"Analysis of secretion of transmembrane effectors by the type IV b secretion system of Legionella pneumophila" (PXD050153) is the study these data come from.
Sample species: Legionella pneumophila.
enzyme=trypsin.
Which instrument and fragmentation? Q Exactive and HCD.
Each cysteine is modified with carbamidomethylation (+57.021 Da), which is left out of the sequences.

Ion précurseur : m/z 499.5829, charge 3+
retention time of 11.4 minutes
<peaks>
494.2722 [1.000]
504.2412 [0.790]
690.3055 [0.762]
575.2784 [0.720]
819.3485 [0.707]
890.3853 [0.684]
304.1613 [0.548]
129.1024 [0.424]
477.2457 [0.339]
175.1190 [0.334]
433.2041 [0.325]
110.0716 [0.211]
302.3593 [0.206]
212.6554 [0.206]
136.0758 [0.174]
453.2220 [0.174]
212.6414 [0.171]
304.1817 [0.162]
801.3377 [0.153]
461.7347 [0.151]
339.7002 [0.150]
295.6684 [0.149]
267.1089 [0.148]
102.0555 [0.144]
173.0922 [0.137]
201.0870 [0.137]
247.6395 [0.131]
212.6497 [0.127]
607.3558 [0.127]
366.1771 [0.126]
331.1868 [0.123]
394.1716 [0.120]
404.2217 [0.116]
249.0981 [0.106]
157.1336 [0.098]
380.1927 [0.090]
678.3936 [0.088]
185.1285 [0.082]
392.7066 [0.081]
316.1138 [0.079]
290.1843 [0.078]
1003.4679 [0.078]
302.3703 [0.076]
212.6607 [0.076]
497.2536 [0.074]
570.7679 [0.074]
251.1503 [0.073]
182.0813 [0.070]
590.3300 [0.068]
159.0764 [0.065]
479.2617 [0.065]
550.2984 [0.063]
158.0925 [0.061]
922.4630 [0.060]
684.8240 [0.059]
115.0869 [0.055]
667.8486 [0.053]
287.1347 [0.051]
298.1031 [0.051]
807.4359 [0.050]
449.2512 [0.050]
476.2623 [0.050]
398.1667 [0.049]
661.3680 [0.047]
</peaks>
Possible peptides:
1. KVEHLAEDAAEER (0.99)
Molecular formula: C62H101N19O24
Source protein: ATP-dependent protease ATPase subunit HslU (hslU, Q5ZXU0)
Taxon: Legionella pneumophila
Observed mass: 1495.727 Da
Order taken from the database: V2-E3
Annotated peaks: 494.27 b4; 504.24 y4; 690.31 y6; 575.28 y5; 819.35 y7; 890.39 y8; 304.16 y2; 477.25 b4-NH3; 175.12 y1; 433.20 y3; 110.07 H immonium; 453.22 b8-NH3++; 304.18 b5++; 801.34 y7-H2O; 461.73 b8++; 339.70 b6++; 295.67 b5-NH3++; 267.11 internal-EH; 102.06 E immonium; 173.09 internal-AE-CO; 201.09 internal-AE; 247.64 b4++; 607.36 b5; 366.18 internal-VEH; 331.19 b6-NH3++; 404.22 b7++; 249.10 internal-EH-H2O; 157.13 internal-LA-CO; 380.19 internal-EHL; 678.39 b6; 185.13 internal-LA; 316.11 internal-AED; 1003.47 y9; 497.25 b9++; 570.77 y10++; 251.15 internal-HL; 590.33 b5-NH3; 479.26 internal-VEHL; 158.09 y1-NH3; 922.46 b8; 684.82 y12++; 287.13 y2-NH3; 298.10 internal-AED-H2O; 807.44 b7; 476.26 b4-H2O; 661.37 b6-NH3